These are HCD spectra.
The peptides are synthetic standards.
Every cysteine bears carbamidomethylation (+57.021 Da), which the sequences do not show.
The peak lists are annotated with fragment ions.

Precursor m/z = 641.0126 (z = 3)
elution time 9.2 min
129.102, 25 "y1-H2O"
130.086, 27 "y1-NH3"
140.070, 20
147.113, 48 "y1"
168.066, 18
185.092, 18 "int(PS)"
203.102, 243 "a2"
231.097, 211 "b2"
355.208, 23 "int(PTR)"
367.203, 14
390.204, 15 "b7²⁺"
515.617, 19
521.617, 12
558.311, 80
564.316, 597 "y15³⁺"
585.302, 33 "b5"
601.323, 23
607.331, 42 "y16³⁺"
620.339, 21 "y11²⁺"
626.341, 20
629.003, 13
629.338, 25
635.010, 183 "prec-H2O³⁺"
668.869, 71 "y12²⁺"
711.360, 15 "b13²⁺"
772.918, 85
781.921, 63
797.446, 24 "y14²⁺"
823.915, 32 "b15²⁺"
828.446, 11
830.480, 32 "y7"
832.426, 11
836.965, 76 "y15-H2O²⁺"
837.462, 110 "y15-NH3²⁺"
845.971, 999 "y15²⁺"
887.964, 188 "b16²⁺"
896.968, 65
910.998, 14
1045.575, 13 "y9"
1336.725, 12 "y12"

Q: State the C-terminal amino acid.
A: That is lysine (K).

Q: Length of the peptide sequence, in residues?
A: Number of residues: 17.

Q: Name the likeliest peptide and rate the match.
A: TEPTRPPPSQSSRPQKK, secure